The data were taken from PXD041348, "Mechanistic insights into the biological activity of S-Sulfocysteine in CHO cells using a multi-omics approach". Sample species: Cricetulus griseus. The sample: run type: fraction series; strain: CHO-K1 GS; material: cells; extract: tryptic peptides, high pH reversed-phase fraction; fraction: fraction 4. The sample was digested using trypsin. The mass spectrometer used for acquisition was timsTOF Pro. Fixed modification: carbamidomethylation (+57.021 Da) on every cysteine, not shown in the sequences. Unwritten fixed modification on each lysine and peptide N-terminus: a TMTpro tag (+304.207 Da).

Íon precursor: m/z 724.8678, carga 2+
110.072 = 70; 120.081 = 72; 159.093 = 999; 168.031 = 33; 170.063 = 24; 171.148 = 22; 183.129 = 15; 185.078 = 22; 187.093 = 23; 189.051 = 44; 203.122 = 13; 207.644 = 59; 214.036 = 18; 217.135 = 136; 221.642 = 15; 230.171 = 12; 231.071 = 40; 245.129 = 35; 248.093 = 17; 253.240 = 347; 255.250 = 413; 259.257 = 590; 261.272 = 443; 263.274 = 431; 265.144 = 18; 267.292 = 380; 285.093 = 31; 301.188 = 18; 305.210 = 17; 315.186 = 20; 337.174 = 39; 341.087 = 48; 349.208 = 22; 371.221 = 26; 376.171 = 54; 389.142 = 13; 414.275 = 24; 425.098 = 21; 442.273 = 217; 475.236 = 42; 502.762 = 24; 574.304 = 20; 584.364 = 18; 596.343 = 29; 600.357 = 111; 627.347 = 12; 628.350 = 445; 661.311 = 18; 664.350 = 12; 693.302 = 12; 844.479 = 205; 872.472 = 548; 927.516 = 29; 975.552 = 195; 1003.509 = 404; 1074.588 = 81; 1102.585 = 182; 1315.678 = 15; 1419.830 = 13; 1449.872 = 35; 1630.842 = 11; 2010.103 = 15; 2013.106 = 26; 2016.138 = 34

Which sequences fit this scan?
HWPFMVVND
Confidence: 95%

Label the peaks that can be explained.
110.072 immonium H | 120.081 immonium F | 159.093 immonium W | 217.135 internal-PF-CO | 245.129 internal-PF | 376.171 internal-PFM | 414.275 a_1+ | 442.273 b_1+ | 475.236 internal-PFMV | 574.304 internal-PFMVV | 600.357 a_2+ | 628.350 b_2+ | 844.479 a_4+ | 872.472 b_4+ | 1003.509 b_5+ | 1074.588 a_6+ | 1102.585 b_6+ | 1315.678 b_8+

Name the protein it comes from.
Heat shock cognate 71 kDa protein (HSPA8, P19378), residues 89 to 97 (shared; other genes: 4).